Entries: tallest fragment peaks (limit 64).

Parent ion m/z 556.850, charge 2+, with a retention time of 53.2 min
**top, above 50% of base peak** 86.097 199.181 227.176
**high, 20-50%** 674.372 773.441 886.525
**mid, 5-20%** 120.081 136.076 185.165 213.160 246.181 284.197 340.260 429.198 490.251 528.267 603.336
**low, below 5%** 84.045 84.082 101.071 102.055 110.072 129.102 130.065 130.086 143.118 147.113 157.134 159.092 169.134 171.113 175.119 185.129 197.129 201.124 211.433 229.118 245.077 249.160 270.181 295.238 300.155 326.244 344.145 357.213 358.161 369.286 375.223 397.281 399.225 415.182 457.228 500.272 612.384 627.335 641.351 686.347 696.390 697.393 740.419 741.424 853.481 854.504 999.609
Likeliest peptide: LLLVALDEVK (99%)
Formula: C52H93N11O15; Explained intensity: 87%; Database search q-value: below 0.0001; Source protein: DNA topoisomerase 4 subunit A (parC, Q0K8C4); Residues: 684-693; Organism: Cupriavidus necator; Observed mass: 1111.685 Da
What each peak is: 86.10 is L/I immonium, 199.18 is a2, 227.18 is b2, 886.53 is y8, 674.37 is y6, 773.44 is y7, 185.17 is int LV-28, 340.26 is b3, 603.34 is y5, 213.16 is int LV, 246.18 is y2, 490.25 is y4, 284.20 is int LVA, 429.20 is int ALDE, 147.11 is y1, 375.22 is y3, 999.61 is y9, 357.21 is y3-18, 344.15 is int DEV, 129.10 is y1-18, 300.16 is int ALD, 245.08 is int DE, 358.16 is int LDE, 84.05 is E-18 immonium, 397.28 is int LLVA, 143.12 is int VA-28, 229.12 is int LD, 171.11 is int VA, 130.09 is y1-17, 201.12 is int LD-28, 185.13 is int AL, 326.24 is int LLV, 457.23 is int LDEV, 399.23 is int VALD, 102.06 is E immonium, 157.13 is int AL-28, 84.08 is K-17 immonium

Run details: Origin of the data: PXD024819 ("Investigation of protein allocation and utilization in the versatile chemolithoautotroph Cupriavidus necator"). The analysed material came from Cupriavidus necator H16. Experimental condition: strain: H16 (DSM 428); genome: GCA_000009285.2; material: whole cells; setting: chemostat steady state; medium: minimal medium, ammonium limitation (fructose carbon source); dilution rate: 0.25 per hour. Enzyme: trypsin. Fragment spectra were generated by HCD and measured on Q Exactive HF.